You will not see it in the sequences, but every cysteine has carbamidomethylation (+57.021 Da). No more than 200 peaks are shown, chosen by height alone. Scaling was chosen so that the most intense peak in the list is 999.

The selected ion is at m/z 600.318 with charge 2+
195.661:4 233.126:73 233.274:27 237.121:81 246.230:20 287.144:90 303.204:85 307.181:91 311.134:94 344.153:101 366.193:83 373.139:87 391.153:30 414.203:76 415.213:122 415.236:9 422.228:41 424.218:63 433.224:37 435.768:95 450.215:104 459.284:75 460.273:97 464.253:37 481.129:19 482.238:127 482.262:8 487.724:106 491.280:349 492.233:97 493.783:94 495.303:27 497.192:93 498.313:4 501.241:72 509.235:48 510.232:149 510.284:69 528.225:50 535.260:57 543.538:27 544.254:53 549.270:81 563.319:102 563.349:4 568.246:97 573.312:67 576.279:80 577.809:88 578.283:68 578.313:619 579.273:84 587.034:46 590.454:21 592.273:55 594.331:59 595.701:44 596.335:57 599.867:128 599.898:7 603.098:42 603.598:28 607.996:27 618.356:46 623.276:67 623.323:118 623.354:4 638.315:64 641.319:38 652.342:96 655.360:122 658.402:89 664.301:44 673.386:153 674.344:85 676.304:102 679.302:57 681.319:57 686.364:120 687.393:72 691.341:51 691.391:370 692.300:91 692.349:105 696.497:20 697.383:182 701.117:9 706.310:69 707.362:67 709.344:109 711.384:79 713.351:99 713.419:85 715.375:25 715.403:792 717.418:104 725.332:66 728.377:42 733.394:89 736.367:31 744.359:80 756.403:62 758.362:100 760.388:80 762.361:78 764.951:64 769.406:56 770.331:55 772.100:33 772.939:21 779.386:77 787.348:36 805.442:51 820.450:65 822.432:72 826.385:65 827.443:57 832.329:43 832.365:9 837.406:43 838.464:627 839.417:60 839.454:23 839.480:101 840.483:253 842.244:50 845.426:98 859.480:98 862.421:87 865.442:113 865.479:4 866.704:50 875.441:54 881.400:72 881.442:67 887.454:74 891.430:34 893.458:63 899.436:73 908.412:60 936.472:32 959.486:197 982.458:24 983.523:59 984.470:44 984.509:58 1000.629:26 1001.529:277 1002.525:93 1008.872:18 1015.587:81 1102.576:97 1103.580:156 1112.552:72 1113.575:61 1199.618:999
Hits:
1. PTYFISSTVGK [very strong, 99%]
PTMs: none; Chemical formula: C56H86N12O17; Intensity explained: 21%; Species: Mus musculus; Precursor neutral mass: 1198.621 Da; Order taken from the database: S7-T8, V9-K11
Assignments:
* 303.204 = y3
* 491.280 = y5
* 509.235 = b4
* 578.313 = y6
* 673.386 = y7-18
* 691.341 = b6-18
* 691.391 = y7
* 820.450 = y8-18
* 838.464 = y8
* 983.523 = y9-18
* 984.509 = y9-17
* 1001.529 = y9
* 1002.525 = y9 iso1
* 1102.576 = y10

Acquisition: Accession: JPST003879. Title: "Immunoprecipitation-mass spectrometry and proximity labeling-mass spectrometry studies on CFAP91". The origin of the sample is Mus musculus. Recorded for this sample: method: nanoLC-MS/MS, timsTOF Pro. The digest was prepared with trypsin.